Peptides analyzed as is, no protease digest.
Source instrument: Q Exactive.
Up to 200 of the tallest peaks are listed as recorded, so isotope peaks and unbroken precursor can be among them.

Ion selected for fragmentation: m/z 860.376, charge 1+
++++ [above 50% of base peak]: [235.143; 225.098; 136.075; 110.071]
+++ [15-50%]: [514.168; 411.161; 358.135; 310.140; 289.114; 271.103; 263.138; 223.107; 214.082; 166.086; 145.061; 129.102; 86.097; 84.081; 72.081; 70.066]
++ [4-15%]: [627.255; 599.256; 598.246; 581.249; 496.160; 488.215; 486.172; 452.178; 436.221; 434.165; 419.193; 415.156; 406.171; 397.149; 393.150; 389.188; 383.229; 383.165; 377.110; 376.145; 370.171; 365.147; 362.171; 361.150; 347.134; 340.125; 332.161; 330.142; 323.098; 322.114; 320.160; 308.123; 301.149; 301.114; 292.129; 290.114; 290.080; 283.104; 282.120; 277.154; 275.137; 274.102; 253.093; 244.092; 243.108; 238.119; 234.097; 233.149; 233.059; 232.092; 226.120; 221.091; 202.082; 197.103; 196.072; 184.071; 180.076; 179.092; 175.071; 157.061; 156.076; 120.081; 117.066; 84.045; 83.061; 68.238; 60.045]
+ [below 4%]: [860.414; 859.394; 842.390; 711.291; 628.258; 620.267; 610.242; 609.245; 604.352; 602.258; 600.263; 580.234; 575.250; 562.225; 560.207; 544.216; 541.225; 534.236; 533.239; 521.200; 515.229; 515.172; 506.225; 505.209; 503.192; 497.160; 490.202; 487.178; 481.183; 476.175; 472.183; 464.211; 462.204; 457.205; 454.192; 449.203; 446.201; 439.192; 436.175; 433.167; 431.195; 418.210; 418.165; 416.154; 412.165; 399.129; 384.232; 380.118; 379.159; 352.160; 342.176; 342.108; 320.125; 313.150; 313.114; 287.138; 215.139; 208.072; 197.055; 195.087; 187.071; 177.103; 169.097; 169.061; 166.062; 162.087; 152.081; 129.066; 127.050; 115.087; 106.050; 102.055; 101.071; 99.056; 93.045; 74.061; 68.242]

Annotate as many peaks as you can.
166.086 -> y1+; 223.107 -> y2+; 310.140 -> y3+; 454.192 -> y5+; 541.225 -> y6+; 598.246 -> y7+; 263.138 -> b2+; 320.160 -> b3+; 464.211 -> b5+; 292.129 -> y3-H2O+; 379.159 -> y4-H2O+; 580.234 -> y7-H2O+; 446.201 -> b5-H2O+; 533.239 -> b6-H2O+; 620.267 -> b7-H2O+; 235.143 -> a2+; 436.221 -> a5+; 184.071 -> internal GSG-H2O; 202.082 -> internal GSG; 214.082 -> internal SGS-H2O; 232.092 -> internal SGS; 289.114 -> internal GSGS; 290.114 -> internal YGS-H2O; 308.123 -> internal YGS; 365.147 -> internal YGSG; 60.045 -> S immonium; 72.081 -> V immonium; 120.081 -> F immonium; 136.075 -> Y immonium

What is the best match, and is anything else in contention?
- VYGSGSSGF, 0.99

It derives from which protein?
Alpha-catulin (CTNNAL1, Q9UBT7), residues 16 to 24.

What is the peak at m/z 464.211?
It is b5+ at m/z 464.211: the first 5 residues (VYGSG), charge 1+.